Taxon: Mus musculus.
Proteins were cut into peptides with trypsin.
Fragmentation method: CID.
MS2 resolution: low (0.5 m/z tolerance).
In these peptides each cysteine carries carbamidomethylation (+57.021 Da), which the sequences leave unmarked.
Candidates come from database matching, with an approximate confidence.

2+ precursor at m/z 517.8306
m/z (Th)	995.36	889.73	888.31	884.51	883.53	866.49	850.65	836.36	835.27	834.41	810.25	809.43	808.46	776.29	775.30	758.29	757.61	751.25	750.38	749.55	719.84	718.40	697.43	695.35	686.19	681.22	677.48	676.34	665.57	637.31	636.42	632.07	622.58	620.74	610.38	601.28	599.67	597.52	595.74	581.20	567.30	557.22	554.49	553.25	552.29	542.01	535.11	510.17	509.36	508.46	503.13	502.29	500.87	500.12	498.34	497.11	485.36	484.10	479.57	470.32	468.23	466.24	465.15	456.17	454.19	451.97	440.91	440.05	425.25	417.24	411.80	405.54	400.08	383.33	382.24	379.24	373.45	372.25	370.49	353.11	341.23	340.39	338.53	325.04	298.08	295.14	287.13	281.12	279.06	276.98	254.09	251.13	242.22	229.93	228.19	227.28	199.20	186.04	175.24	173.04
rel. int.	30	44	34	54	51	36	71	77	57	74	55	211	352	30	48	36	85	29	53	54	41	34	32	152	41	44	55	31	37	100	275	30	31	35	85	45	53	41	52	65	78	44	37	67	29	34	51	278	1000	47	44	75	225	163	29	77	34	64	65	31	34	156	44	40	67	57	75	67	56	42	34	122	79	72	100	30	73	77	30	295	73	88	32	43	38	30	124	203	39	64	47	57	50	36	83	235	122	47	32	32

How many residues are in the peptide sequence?
The peptide has 9 residues.

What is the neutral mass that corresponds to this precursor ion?
1033.647 Da, where the mass equals 2 times (m/z − 1.00728).

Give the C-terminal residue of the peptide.
K = lysine.

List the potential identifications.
{"LLLQLEATK(+6.02)": "98%"}

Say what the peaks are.
  199.20 a2
  227.28 b2
  254.09 y2
  340.39 b3
  454.19 y4
  468.23 b4
  567.30 y5
  695.35 y6
  808.46 y7
  809.43 y7 M+1

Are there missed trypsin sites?
No.

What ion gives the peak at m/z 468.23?
mz=468.23; ion=b4; description=the first 4 residues (LLLQ), charge 1+

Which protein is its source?
Dynactin subunit 2 (Dctn2, Q99KJ8), residues 177 to 185.